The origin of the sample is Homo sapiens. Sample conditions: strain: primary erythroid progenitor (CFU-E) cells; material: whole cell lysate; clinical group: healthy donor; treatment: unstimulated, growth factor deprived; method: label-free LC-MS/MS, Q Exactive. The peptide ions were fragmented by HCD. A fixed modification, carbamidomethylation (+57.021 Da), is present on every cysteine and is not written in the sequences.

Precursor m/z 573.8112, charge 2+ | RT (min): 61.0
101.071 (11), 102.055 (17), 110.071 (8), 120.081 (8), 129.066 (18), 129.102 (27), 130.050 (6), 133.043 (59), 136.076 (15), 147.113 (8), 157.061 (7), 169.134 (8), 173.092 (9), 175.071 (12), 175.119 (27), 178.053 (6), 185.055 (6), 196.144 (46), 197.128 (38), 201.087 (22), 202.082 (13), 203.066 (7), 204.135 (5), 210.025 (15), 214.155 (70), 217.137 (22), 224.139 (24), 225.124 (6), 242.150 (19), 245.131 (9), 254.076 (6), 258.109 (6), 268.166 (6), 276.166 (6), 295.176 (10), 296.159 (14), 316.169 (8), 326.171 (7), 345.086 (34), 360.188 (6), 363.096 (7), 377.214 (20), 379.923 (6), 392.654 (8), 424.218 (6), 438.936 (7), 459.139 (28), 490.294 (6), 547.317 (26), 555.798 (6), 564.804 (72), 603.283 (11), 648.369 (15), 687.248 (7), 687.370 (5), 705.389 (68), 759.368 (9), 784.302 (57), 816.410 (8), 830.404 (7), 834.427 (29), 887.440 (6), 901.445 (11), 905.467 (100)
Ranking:
- QIAEGTGITTR, probability 0.99
PTMs: none
Explained intensity: 50%
Backbone bonds with an ion: 9 of 10
Order not shown by the fragments: Q1-I2
Assigned peaks: 101.071 = a1; 102.055 = imm(E); 173.092 = internal AE-28; 175.119 = y1; 201.087 = internal AE; 214.155 = a2; 224.139 = b2-18; 225.124 = b2-17; 242.150 = b2; 258.109 = internal AEG; 276.166 = y2; 295.176 = b3-18; 296.159 = b3-17; 360.188 = y3-17; 377.214 = y3; 424.218 = b4-18; 490.294 = y4; 547.317 = y5; 564.804 = prec-18^2; 648.369 = y6; 705.389 = y7; 834.427 = y8; 905.467 = y9